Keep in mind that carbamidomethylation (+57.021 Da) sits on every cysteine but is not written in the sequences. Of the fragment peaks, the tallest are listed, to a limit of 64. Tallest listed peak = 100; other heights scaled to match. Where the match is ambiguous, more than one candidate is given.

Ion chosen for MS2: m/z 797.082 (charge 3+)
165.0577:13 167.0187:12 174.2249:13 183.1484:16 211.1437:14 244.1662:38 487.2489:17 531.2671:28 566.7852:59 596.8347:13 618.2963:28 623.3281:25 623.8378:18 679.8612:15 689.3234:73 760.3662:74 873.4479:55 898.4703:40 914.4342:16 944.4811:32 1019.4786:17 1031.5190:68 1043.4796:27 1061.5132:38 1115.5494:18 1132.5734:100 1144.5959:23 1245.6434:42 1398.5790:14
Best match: PLLGGSLMEYAILSAIAAMNEPK (prob. 99%)
Chemical formula: C107H177N25O32S2; Calculated monoisotopic mass: 2388.2433 Da; Explained intensity: 70%; Backbone bonds with an ion: 13 of 22; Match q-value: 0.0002; Protein: Heterochromatin protein 1-binding protein 3 (Hp1bp3, G3I486); Residues whose order the peaks leave open: P1-L2, L3-E9, N20-E21, P22-K23
Assigned peaks: 1132.5734 b11, 760.3662 y7, 689.3234 y6, 1031.5190 y10, 873.4479 y8, 1245.6434 b12, 898.4703 b9, 1061.5132 b10, 244.1662 y2, 944.4811 y9, 618.2963 y5, 1144.5959 y11, 487.2489 y4, 183.1484 a2, 211.1437 b2

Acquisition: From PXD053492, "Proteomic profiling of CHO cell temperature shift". Organism: Cricetulus griseus. Experimental condition: strain: CHO-K1 (monoclonal antibody producing); material: cells; medium: SFM-II; treatment: temperature shift to 31 °C. The proteins had been digested by trypsin. Precursors were fragmented using HCD; instrument: Orbitrap Eclipse.